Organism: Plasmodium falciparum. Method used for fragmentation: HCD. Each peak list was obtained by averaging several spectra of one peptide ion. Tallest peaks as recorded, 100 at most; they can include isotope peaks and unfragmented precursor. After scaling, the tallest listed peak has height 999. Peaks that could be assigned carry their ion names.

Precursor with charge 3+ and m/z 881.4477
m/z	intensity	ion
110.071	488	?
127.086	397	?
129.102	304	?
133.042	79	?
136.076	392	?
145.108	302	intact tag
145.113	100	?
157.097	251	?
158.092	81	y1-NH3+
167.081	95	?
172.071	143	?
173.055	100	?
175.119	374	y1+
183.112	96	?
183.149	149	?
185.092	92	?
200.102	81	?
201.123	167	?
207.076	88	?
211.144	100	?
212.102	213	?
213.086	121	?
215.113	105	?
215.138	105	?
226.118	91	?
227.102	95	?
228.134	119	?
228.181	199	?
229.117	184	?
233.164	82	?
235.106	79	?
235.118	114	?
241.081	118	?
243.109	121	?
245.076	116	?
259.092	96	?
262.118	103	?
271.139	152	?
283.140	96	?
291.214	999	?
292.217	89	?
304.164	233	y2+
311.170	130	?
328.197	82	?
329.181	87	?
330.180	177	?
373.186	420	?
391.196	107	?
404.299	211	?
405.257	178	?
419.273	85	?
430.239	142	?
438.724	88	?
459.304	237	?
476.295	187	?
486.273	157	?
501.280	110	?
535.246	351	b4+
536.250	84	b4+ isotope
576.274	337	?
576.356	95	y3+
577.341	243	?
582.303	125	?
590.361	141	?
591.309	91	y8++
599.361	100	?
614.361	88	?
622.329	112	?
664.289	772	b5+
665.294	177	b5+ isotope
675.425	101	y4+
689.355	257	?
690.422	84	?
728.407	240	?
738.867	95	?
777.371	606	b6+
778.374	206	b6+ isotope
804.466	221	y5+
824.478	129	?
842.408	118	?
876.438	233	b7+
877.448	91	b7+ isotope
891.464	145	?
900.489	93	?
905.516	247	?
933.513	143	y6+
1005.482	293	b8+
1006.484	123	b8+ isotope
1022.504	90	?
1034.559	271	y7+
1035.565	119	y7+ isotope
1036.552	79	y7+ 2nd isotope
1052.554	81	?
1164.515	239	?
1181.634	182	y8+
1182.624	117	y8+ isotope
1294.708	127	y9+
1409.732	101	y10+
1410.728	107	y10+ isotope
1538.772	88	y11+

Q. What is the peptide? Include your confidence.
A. (+144.10)-SSTDEIVEVEDLFTEEVK(+144.10)ER
Probability: 0.99
Competing matches: none

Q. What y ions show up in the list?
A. y1, y2, y3, y4, y5, y6, y7, y8, y9, y10 and y11.

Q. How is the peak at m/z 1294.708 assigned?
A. At m/z 1294.708 the ion is y9+, which denotes the last 9 residues (LFTEEVKER), charge 1+.

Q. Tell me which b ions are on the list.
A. b4, b5, b6, b7 and b8.